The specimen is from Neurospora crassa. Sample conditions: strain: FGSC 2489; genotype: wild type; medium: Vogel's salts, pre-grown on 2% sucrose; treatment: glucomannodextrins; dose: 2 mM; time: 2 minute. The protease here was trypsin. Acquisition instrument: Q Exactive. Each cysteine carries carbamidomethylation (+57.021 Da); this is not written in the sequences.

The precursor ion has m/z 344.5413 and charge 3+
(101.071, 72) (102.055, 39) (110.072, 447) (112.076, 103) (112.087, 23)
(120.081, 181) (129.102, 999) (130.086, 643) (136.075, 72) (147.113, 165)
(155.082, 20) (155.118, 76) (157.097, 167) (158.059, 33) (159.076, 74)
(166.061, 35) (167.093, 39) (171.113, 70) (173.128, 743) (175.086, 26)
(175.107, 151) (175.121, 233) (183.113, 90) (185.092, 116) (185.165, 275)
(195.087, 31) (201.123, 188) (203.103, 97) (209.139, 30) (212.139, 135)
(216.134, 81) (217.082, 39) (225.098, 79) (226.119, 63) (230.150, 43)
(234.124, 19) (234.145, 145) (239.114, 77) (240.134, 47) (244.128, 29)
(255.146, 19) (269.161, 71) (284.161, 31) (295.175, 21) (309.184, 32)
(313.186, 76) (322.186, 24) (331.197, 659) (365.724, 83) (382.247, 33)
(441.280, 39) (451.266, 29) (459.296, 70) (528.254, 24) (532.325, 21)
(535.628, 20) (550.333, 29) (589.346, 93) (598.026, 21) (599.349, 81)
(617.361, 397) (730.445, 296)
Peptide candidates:
1. TTVLGTKPSK (99%)
Modifications: none; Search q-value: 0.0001; Species: Neurospora crassa; Measured neutral mass: 1030.602 Da
Peak annotations:
| m/z | ion |
|---|---|
| 129.102 | y1-H2O |
| 173.128 | int. TV-CO |
| 331.197 | y3 |
| 130.086 | y1-NH3 |
| 617.361 | y6 |
| 730.445 | y7 |
| 201.123 | int. TV |
| 157.097 | y3-H2O²⁺ |
| 147.113 | y1 |
| 175.107 | a2 |
| 234.145 | y2 |
| 185.092 | b2-H2O |
| 203.103 | b2 |
| 183.113 | int. TV-H2O |
| 365.724 | y7²⁺ |
| 216.134 | y2-H2O |
| 599.349 | y6-H2O |
| 313.186 | y3-H2O |
| 159.076 | int. GT |
| 171.113 | int. LG |
| 459.296 | y4 |
| 230.150 | y4²⁺ |
| 441.280 | y4-H2O |
| 309.184 | y6²⁺ |
| 284.161 | b3-H2O |